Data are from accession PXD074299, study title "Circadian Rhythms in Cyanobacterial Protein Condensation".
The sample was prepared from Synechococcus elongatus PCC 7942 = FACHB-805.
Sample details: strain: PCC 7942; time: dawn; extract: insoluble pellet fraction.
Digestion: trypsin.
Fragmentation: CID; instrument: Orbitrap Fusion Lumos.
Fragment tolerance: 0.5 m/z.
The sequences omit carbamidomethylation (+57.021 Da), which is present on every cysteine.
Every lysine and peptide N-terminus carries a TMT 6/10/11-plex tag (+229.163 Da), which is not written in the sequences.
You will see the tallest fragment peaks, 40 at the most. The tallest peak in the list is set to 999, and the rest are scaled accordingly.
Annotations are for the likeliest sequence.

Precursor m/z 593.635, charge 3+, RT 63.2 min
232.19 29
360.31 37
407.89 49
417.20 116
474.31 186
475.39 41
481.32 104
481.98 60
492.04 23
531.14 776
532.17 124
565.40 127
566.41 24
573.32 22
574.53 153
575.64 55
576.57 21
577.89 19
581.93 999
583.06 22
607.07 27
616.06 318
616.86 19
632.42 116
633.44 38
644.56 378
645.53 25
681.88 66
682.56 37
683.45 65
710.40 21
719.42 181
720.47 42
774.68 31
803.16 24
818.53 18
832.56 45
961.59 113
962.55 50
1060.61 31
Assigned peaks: {"y2 +GR": 232.19, "y4 +GQ": 417.20, "y7 +TGG": 632.42, "y8 +S": 719.42, "y9 +V": 818.53, "b6": 832.56, "b7 +E": 961.59, "b7²⁺": 481.32, "b8 +V": 1060.61, "b8²⁺": 531.14, "b9²⁺ +S": 574.53, "b12²⁺ +TGG": 681.88, "b14²⁺ +GQ": 774.68, "b15²⁺ +G": 803.16, "b9-H2O²⁺": 565.40, "b10-H2O²⁺ or y13-H2O²⁺": 616.06, "b11-H2O²⁺ or y14-H2O²⁺": 644.56, "y7 13C": 633.44, "y8 13C": 720.47, "b7 13C": 962.55}
Ranked matches:
- MLGETAEVSTGGGQGR	0.99
Molecular formula: C69[13C]4H124N21[15N]O27S
Calculated monoisotopic mass: 1777.8832 Da
Matched intensity: 59%
Backbone bonds with an ion: 7 of 15
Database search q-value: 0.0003
Order taken from the database: M1-A6, T10-G12, G13-Q14